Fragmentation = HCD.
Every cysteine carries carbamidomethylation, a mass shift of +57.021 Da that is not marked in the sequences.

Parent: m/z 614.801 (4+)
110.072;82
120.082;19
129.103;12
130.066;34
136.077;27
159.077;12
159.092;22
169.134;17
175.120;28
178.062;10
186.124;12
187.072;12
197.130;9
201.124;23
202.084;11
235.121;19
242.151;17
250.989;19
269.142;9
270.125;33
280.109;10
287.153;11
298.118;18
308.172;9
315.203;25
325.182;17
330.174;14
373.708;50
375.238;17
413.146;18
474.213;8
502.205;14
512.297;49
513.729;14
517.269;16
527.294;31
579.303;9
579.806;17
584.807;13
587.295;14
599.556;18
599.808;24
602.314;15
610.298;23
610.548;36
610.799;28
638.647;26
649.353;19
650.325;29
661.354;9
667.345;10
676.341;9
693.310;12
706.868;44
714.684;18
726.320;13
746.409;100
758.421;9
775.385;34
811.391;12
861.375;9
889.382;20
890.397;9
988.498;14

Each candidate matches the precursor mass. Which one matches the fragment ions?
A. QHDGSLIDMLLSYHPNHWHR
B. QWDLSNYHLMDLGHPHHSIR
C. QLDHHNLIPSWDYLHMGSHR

The answer is B. Matched b and y ions by option: 1 for A, 15 for B and 2 for C.

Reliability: firm, 99%
Identified fragments:
175.120 y1+
375.238 y3+
512.297 y4+
649.353 y5+
325.182 y5++
746.409 y6+
373.708 y6++
527.294 y9++
584.807 y10++
650.325 y11++
706.868 y12++
517.269 y13+++
638.647 y16+++
676.341 y17+++
714.684 y18+++
298.118 b2-NH3+
413.146 b3-NH3+
726.320 b6-H2O+
889.382 b7-H2O+
513.729 b8-H2O++
693.310 b11-H2O++
287.153 a2+
610.298 p-H2O++++
610.548 p-NH3++++
201.124 int(LS)
202.084 int(SN)
235.121 int(HP)
308.172 int(LGH)
502.205 int(SNYH)
110.072 immonium H
136.077 immonium Y
159.092 immonium W
610.799 p-NH3++++ isotope